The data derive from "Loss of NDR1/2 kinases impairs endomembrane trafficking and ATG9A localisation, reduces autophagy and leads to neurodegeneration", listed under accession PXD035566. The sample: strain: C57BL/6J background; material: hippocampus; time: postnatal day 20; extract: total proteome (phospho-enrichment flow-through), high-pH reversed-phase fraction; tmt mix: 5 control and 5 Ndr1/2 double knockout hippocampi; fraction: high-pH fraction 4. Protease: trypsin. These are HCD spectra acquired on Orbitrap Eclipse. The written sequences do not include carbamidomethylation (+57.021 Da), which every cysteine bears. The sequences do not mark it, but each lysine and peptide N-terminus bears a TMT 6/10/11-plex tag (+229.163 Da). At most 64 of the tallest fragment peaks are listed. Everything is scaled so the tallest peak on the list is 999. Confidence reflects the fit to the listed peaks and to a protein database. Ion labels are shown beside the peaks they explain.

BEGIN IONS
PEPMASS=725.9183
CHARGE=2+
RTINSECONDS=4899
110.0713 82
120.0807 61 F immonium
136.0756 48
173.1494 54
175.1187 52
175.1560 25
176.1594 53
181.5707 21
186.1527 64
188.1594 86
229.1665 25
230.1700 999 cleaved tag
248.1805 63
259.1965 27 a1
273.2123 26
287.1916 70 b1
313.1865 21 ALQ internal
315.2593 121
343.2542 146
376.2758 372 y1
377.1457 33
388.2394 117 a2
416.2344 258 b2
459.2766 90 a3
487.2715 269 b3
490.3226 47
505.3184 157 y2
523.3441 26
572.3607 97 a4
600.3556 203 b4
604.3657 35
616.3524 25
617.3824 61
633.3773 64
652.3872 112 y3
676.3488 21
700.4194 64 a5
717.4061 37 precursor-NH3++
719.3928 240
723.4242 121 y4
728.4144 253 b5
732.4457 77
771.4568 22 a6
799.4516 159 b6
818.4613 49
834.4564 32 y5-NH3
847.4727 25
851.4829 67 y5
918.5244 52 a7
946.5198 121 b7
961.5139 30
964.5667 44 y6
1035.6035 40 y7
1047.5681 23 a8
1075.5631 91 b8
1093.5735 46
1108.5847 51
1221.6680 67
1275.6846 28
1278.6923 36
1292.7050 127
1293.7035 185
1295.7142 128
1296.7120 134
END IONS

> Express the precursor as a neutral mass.
1449.822 Da; that is (m/z − 1.00728) times 2.

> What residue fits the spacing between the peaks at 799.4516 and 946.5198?
The interval measures 147.0682 and matches phenylalanine (F), residue mass 147.0684.

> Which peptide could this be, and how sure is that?
1. GEALQAFEK [0.99]

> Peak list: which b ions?
b1, b2, b3, b4, b5, b6, b7 and b8.

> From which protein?
Microtubule-associated protein 9 (Map9, Q3TRR0), residues 509 to 517.

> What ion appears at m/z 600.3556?
That's b4 at m/z 600.3556, in other words the first 4 residues (GEAL), charge 1+.

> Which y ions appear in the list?
y1, y2, y3, y4, y5, y6 and y7.